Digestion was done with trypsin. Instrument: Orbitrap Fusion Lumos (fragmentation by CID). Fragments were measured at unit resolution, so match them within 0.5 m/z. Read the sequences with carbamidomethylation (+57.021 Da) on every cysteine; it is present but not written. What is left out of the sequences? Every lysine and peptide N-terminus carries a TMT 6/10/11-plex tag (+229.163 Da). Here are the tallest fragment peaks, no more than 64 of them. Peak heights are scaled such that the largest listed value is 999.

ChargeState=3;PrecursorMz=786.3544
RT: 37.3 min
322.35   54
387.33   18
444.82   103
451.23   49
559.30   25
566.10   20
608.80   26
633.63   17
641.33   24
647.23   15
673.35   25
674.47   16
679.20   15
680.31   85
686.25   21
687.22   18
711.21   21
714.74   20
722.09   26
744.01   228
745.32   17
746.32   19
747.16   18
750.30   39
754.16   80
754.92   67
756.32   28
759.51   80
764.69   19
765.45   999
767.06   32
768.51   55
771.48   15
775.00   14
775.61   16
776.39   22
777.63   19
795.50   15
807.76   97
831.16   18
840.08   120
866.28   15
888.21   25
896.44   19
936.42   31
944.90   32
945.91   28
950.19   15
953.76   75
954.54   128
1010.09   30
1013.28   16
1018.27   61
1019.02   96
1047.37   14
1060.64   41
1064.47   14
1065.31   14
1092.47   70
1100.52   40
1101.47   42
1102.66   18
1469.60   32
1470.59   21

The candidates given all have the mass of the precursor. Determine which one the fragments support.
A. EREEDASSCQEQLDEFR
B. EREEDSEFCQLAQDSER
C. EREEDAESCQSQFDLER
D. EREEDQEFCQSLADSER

A fits best. Ion types: b and y; matched: 19 for A, 6 for B, 10 for C and 9 for D.

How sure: firm, 99%
Annotation: b5^2 (444.82), y3 (451.23), b10^2 (711.21), b4-NH3 (756.32), b12^2 (840.08), y7 (936.42), b14-H2O^2 (944.90), y8 (1064.47), b16^2 (1092.47), y12 (1469.60), y12 13C (1470.59)